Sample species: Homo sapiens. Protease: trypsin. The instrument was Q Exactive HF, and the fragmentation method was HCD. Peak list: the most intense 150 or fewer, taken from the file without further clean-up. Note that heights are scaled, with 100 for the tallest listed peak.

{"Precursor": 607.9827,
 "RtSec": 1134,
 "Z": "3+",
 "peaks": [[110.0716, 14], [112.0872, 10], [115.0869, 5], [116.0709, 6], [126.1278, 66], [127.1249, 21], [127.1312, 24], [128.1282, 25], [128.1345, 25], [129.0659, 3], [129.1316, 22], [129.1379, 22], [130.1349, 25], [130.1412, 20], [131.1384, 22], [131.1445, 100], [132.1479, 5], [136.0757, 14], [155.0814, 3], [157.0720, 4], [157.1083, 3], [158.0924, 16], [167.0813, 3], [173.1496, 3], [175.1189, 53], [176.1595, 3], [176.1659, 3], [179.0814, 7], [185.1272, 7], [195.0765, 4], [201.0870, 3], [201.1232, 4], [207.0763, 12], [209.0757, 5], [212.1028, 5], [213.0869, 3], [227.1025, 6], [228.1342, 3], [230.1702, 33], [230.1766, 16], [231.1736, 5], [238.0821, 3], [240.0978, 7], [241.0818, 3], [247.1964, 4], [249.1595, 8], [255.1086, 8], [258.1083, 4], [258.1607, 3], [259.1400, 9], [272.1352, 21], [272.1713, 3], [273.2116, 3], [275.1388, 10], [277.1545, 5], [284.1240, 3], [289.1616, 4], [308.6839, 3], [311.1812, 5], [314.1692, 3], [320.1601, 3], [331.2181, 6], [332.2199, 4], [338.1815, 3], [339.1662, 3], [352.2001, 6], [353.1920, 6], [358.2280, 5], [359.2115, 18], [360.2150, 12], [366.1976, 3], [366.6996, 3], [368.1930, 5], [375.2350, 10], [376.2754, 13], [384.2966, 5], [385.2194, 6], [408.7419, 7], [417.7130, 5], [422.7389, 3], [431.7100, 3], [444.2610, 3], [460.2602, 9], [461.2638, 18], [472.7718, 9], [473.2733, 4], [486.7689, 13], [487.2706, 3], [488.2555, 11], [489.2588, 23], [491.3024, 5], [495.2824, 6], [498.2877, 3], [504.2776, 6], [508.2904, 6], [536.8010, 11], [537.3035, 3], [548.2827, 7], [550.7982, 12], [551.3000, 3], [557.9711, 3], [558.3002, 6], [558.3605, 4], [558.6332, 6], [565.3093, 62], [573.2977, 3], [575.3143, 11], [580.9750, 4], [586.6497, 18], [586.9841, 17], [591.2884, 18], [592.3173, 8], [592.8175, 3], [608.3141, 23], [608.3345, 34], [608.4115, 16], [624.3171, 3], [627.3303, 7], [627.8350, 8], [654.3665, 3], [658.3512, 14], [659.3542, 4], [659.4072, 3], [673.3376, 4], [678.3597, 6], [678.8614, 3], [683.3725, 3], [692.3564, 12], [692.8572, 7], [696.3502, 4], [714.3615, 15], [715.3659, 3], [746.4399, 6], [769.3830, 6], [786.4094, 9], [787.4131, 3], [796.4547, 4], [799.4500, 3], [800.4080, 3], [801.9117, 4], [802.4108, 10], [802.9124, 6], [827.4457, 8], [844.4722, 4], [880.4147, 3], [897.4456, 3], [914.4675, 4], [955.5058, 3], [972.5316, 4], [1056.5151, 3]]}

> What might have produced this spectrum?
#1 (tmt)-ERESLQQM(ox)AEVTR, probability 95%

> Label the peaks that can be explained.
- 112.0872: imm. R-NH3
- 126.1278: reporter
- 127.1249: reporter
- 127.1312: reporter
- 128.1282: reporter
- 128.1345: reporter
- 129.1316: reporter
- 129.1379: reporter
- 130.1349: reporter
- 130.1412: reporter
- 131.1384: reporter
- 131.1445: reporter
- 132.1479: reporter iso1
- 157.1083: y1-H2O
- 158.0924: y1-NH3
- 175.1189: y1
- 230.1702: whole tag
- 231.1736: whole tag iso1
- 258.1607: b2²⁺
- 259.1400: y2-NH3
- 314.1692: b3-NH3²⁺
- 331.2181: a1
- 359.2115: b1
- 366.1976: b4²⁺
- 366.6996: b4²⁺ iso1
- 375.2350: y3
- 422.7389: b5²⁺
- 486.7689: b6²⁺
- 487.2706: b6²⁺ iso1
- 498.2877: b2-NH3
- 504.2776: y4
- 550.7982: b7²⁺
- 551.3000: b7²⁺ iso1
- 575.3143: y5
- 586.6497: precursor-CH4SO³⁺
- 586.9841: precursor-CH4SO³⁺ iso1
- 624.3171: b8²⁺
- 627.3303: b3-NH3
- 658.3512: y6-CH4SO
- 659.3542: y6-CH4SO iso1
- 714.3615: b4-NH3
- 715.3659: b4-NH3 iso1
- 786.4094: y7-CH4SO
- 787.4131: y7-CH4SO iso1
- 827.4457: b5-NH3
- 844.4722: b5
- 914.4675: y8-CH4SO
- 955.5058: b6-NH3
- 972.5316: b6

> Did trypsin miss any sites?
Yes: after R2 (1 in all).